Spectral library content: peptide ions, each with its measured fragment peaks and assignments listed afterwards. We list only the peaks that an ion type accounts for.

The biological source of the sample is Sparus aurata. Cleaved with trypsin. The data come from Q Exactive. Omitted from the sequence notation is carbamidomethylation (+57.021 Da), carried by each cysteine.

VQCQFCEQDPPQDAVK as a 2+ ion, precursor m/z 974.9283
147.112(8) y1+
211.107(6) b2-NH3+
228.132(19) b2+
289.094(15) internal QC
317.217(6) y3+
388.162(8) b3+
432.243(8) y4+
438.197(7) internal QDPP
509.233(7) internal PPQDA
516.221(7) b4+
533.165(7) internal CEQD
608.297(8) internal PPQDAV
657.348(7) y6+
736.393(8) y7-H2O+
754.404(100) y7+
869.434(11) y8+
1433.627(10) y12+
Probability: 99%

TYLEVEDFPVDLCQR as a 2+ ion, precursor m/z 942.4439
136.075(55) Imm-Y
175.118(25) y1+
197.128(12) internal PV
201.122(25) internal EV-CO
215.138(33) internal LE-CO
229.117(40) internal EV
237.122(58) a2+
243.133(38) internal LE
263.102(11) internal DF
265.117(62) b2+
342.201(14) internal LEV
344.143(15) internal VED
378.201(16) b3+
507.242(31) b4+
576.290(50) y4+
691.316(13) y5+
887.435(100) y7+
1034.502(52) y8+
1149.535(43) y9+
1278.575(67) y10+
1377.641(27) y11+
Probability: 99%

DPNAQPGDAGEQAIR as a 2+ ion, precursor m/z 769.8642
158.092(8) y1-NH3+
175.118(12) y1+
185.092(12) a2+
212.103(9) internal PN
213.087(12) b2+
288.201(8) y2+
327.129(13) b3+
398.166(34) b4+
526.224(14) b5+
562.279(10) y11-H2O++
744.398(23) y7+
996.473(11) y10-NH3+
1013.500(100) y10+
1141.547(19) y11+
Probability: 99%

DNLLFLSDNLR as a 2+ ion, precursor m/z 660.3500
120.081(19) Imm-F
175.119(9) y1+
212.067(10) b2-H2O+
230.077(100) b2+
343.160(43) b3+
402.245(11) y3+
604.304(33) y5+
717.385(36) y6+
864.456(58) y7+
977.542(22) y8+
Probability: 99%

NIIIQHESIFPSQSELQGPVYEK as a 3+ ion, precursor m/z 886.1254
200.138(62) a2+
228.133(61) b2+
254.149(40) internal GPV
258.143(32) y2-H2O+
276.154(21) y2+
313.149(33) internal PSQ
341.216(39) b3+
439.217(36) y3+
529.223(19) internal PSQSE
635.335(30) y5+
692.358(100) y6+
731.361(37) y13++
803.385(22) y7-NH3+
848.460(25) b7+
917.480(20) b8-H2O+
933.499(44) y8+
935.495(34) b8+
1030.563(68) b9-H2O+
1048.574(43) b9+
1149.573(39) y10+
1150.578(41) y10+ isotope
1195.635(59) b10+
1364.662(20) y12+
1461.715(37) y13+
Probability: 99%